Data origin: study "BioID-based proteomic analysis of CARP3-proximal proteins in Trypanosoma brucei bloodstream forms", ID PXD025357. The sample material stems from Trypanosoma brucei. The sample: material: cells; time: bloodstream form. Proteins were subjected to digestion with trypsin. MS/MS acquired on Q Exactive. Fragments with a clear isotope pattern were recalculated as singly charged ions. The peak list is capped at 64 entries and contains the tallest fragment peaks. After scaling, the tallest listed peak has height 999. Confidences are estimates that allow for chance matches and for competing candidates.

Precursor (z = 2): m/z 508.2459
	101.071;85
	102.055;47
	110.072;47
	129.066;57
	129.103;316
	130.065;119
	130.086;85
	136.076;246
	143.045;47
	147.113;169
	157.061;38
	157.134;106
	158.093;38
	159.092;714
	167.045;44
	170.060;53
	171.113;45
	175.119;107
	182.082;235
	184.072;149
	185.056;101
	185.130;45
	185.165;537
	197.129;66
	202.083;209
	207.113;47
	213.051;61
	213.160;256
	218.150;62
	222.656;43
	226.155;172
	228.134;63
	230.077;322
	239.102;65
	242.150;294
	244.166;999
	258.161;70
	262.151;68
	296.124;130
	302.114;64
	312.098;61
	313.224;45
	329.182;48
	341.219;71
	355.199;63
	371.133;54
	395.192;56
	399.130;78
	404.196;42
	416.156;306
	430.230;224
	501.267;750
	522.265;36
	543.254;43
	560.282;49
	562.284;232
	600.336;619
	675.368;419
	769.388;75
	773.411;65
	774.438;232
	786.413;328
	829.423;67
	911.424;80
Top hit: NDWVAGEPK, probability 0.99
Chemical formula: C45H66N12O15 | Monoisotopic mass: 1014.4771 Da | Precursor mass error: +0.2 ppm | Explained intensity: 56% | Bond coverage: 6 of 8 | Source protein: Uncharacterized protein (Tb11.01.8770, Q380Y7) | Protein's organism: Trypanosoma brucei | Order not shown by the fragments: N1-D2, G6-E7
What each peak is: y1 at 147.113, y2 at 244.166, y4 at 430.230, y5 at 501.267, y6 at 600.336, y7 at 786.413, b2 at 230.077, b3 at 416.156, y1-H2O at 129.103, y1-NH3 at 130.086, y2-H2O at 226.155, y3-H2O at 355.199, y7-NH3 at 769.388, b2-NH3 at 213.051, b3-NH3 at 399.130, a2 at 202.083, AG-CO internal at 101.071, AG internal at 129.066, VA internal at 171.113, VAG internal at 228.134, DW internal at 302.114, immonium E at 102.055, immonium W at 159.092